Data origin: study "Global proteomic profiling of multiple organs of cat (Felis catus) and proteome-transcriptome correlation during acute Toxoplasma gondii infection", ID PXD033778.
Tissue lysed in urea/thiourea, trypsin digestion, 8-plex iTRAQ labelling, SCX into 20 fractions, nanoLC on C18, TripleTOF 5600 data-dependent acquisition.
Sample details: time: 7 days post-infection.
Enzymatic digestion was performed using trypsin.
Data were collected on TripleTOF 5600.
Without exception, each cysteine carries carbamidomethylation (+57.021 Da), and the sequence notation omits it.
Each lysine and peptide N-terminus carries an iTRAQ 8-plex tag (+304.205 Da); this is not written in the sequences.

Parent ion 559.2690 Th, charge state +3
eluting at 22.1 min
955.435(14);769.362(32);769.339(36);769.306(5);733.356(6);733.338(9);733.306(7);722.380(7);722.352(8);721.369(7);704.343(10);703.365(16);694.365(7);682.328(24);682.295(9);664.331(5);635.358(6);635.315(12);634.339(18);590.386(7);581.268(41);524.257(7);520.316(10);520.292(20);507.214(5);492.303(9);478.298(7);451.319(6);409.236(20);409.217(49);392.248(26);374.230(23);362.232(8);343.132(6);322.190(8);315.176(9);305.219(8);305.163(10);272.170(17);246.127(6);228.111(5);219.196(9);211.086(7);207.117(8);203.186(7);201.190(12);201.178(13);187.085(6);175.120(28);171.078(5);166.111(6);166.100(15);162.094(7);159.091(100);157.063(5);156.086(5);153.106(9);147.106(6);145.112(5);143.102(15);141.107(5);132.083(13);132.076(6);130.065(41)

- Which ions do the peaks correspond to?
  immonium W 159.091; y1 175.120; y2-NH3 305.163; y2 322.190; b1 392.248; y3 409.217; a2 492.303; y4-NH3 507.214; y5 581.268; b3 634.339; y6 682.328; b4-H2O 703.365; b4-NH3 704.343; b4 721.369; y7 769.339; y8 955.435

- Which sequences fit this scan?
  SQNSWSTGDSFR
How sure: almost certain
Lower-ranked matches: none close

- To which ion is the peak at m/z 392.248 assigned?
  Ion: b1. m/z: 392.248. Corresponds to the first residue (S), charge 1+.

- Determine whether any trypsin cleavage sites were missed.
  Missed cleavages: none.